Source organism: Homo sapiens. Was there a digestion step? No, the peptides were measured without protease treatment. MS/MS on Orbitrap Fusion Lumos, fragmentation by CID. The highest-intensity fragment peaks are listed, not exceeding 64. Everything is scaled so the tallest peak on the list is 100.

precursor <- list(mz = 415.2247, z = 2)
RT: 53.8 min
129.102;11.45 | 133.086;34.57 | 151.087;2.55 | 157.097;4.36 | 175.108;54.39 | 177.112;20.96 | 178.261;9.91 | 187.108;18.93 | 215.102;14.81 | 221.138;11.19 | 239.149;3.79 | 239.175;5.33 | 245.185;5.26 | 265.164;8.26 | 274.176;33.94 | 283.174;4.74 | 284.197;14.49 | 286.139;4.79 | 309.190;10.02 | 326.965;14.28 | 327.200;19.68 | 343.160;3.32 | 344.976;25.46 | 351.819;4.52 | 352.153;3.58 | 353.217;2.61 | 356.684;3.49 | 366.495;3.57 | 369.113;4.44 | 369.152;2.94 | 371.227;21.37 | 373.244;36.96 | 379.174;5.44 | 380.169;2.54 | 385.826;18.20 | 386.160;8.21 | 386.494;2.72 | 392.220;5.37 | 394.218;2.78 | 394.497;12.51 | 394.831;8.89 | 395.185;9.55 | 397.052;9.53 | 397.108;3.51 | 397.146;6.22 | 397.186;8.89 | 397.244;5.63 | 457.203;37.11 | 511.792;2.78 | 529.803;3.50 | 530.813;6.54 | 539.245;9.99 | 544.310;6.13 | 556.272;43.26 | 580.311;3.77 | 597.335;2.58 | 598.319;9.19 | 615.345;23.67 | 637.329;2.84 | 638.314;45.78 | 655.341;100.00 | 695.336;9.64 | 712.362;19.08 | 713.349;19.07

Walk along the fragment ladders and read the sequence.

Precursor record: m/z 415.2247 | charge 2+ | neutral mass 828.435 Da.

With water plus a proton (19.018) as the starting point, the y ladder from the C-terminus reads:
y? 175.108: +156.090 = possibly R, or G + V
y? 274.176: +99.068 = V
y? 373.244: +99.068 = V
y? 544.310: +171.066 = possibly G + N
y? 615.345: +71.035 = A
Spacing between the final y ion and MH+: 214.10 = possibly D + V

b ladder, read from the N-terminal end, beginning with a proton (1.007):
b2 215.102: +214.095 = possibly D + V
b3 286.139: +71.037 = A
b4 343.160: +57.021 = G
b5 457.203: +114.043 = N
b6 556.272: +99.069 = V
b7 655.341: +99.069 = V
b8 712.362: +57.021 = G
Interval from the last b ion to the full peptide (MH+ less H2O): 99.07 = V

So far the sequence reads [214.095]AGNVVGV, with masses in place of the unread parts.

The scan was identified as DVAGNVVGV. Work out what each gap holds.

214.095 = DV (calculated 214.095)
Calculated mass 828.434 Da; observed 828.435 Da.

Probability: 99%
Peak assignments:
- y2-H2O+, 157.10
- y2+, 175.11
- a2+, 187.11
- b2+, 215.10
- y3+, 274.18
- b3+, 286.14
- b4+, 343.16
- y4+, 373.24
- b5+, 457.20
- b6-NH3+, 539.25
- y6+, 544.31
- b6+, 556.27
- y7-NH3+, 598.32
- y7+, 615.35
- b7-H2O+, 637.33
- b7-NH3+, 638.31
- b7+, 655.34
- b8-NH3+, 695.34
- b8+, 712.36